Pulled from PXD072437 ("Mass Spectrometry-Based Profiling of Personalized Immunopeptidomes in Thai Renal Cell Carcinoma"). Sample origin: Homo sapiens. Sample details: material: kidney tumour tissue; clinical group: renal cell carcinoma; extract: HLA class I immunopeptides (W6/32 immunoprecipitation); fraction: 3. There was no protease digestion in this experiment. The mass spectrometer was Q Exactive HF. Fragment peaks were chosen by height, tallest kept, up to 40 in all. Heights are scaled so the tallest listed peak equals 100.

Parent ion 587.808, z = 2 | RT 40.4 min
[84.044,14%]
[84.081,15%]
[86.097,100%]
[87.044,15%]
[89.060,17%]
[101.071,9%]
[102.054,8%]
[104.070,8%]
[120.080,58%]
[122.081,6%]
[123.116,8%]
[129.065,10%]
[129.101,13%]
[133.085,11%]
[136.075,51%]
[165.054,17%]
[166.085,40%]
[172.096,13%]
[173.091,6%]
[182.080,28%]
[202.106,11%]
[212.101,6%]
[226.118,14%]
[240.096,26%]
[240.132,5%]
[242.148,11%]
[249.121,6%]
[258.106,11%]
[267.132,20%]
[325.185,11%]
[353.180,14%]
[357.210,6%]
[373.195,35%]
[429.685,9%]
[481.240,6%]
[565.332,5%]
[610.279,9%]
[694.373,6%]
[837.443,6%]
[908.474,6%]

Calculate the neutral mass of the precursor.
1173.601 Da, found by subtracting 1.00728 from the m/z and multiplying the difference by 2.

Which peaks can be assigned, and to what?
m/z 166.085: y1
m/z 267.132: y2
m/z 565.332: y5
m/z 694.373: y6
m/z 240.096: b2
m/z 353.180: b3
m/z 481.240: b4
m/z 610.279: b5
m/z 837.443: b7
m/z 908.474: b8
m/z 249.121: y2-H2O
m/z 84.044: a1
m/z 212.101: a2
m/z 325.185: a3
m/z 173.091: AT internal
m/z 242.148: QI internal
m/z 258.106: QE internal
m/z 357.210: EKV internal
m/z 84.081: immonium K-NH3
m/z 86.097: immonium L/I
m/z 101.071: immonium Q
m/z 102.054: immonium E
m/z 120.080: immonium F

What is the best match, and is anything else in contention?
(-17.03)-QQIQEKVATF
P(correct): 0.99

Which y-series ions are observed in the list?
y1, y2, y5 and y6.